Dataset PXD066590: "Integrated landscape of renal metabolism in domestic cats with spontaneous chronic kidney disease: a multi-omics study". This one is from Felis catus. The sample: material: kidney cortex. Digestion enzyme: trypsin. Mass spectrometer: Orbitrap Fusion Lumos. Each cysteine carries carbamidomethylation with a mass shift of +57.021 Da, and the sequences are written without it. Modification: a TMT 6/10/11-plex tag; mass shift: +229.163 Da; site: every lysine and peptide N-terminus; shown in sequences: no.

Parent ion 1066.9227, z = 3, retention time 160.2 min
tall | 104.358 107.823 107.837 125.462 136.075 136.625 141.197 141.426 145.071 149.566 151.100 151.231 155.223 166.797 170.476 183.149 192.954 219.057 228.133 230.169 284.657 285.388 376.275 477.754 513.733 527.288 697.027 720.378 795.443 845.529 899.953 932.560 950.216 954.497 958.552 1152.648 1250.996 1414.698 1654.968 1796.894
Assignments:
376.28: y1
845.53: y6
932.56: y7
954.50: b7
477.75: b7++
527.29: b8++
1152.65: b9
720.38: b12++
899.95: b15++
230.17: tag ion
First choice: HTIMAGNVVTGEMVEELILSGADIIK 0.90
Precursor mass error: +0.5 ppm
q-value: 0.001
Neutral mass: 3197.746 Da
Stretches of unproven order: H1-N7, T10-E12, M13-E15, E16-L19, G21-I25